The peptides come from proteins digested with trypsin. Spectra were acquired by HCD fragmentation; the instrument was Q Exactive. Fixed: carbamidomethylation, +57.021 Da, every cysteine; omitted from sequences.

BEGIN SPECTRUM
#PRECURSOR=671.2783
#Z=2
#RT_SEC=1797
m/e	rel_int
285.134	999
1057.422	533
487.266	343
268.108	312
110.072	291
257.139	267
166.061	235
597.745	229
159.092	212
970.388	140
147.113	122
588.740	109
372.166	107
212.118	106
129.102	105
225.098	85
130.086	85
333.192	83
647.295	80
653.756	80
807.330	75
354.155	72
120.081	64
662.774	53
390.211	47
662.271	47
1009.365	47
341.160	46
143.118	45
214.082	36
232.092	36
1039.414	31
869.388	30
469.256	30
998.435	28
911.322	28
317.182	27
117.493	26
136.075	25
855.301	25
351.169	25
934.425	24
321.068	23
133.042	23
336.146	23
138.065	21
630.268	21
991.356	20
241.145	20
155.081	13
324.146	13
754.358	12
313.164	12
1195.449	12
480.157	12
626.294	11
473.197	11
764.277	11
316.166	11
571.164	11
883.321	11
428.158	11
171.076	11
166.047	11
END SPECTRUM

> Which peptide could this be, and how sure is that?
FHSYCCPGWK - secure

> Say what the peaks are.
| m/z | ion |
|---|---|
| 147.113 | y1 |
| 333.192 | y2 |
| 390.211 | y3 |
| 487.266 | y4 |
| 647.295 | y5 |
| 807.330 | y6 |
| 970.388 | y7 |
| 1057.422 | y8 |
| 597.745 | y9^2+ |
| 285.134 | b2 |
| 372.166 | b3 |
| 1009.365 | b8 |
| 1195.449 | b9 |
| 129.102 | y1-H2O |
| 130.086 | y1-NH3 |
| 316.166 | y2-NH3 |
| 469.256 | y4-H2O |
| 630.268 | y5-NH3 |
| 1039.414 | y8-H2O |
| 588.740 | y9-H2O^2+ |
| 354.155 | b3-H2O |
| 991.356 | b8-H2O |
| 257.139 | a2 |
| 662.271 | parent-H2O^2+ |
| 155.081 | int PG |
| 225.098 | int HS |
| 321.068 | int CC |
| 341.160 | int PGW |
| 571.164 | int SYCC |
| 110.072 | imm. H |
| 120.081 | imm. F |
| 133.042 | imm. C(cam) |
| 136.075 | imm. Y |
| 159.092 | imm. W |
| 662.774 | parent-H2O^2+ iso1 |

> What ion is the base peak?
The m/z 285.134 peak is b2, meaning the first 2 residues (FH), charge 1+.

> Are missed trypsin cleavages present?
No.